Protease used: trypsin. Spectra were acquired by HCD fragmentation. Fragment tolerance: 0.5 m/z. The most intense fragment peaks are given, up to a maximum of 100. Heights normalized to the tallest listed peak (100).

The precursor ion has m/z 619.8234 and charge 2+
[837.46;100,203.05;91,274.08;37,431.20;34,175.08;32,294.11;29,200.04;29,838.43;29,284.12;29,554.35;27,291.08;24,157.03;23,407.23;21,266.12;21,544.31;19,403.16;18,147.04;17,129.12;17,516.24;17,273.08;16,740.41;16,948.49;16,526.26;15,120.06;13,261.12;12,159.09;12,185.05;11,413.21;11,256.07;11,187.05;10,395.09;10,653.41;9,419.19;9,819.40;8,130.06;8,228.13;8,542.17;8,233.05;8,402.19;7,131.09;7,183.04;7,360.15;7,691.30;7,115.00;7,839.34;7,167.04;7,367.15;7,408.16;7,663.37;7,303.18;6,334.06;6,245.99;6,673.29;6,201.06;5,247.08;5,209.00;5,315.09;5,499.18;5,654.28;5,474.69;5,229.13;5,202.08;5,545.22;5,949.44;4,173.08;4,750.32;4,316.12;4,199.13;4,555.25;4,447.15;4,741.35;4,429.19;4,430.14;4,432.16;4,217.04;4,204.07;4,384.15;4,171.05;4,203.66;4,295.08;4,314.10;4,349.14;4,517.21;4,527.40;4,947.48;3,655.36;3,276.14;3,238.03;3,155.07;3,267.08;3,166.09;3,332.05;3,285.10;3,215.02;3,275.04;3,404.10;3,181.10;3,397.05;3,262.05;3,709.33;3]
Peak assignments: y1 +K = 147.04 | y2 +F = 294.11 | y3 +L = 407.23 | y4 +F = 554.35 | y5 +V = 653.41 | y6 +S = 740.41 | y7 +P = 837.46 | y7(2+) = 419.19 | b2 +SD = 203.05 | b3 +A = 274.08 | b4 +Q = 402.19 | b5 +P = 499.18 | y1-H2O = 129.12 | y2-H2O = 276.14 | y7-H2O = 819.40 | y8-H2O = 947.48 | y8-NH3 = 948.49 | b2-H2O = 185.05 | b3-H2O = 256.07 | b4-H2O = 384.15 | a2 = 175.08 | a3 = 245.99 | immonium F = 120.06 | y3 iso1 = 408.16 | y4 iso1 = 555.25 | y5 iso1 = 654.28 | y6 iso1 = 741.35 | y7 iso1 = 838.43 | y8-NH3 iso1 = 949.44
Proposed sequence: SDAQPSVFLFK [near certain, 99%]
PTMs: none; Theoretical neutral mass: 1237.6343 Da; Precursor mass error: -1.6 ppm; Backbone bonds with an ion: 9 of 10; Precursor neutral mass: 1237.632 Da; Residues whose order the peaks leave open: S1-D2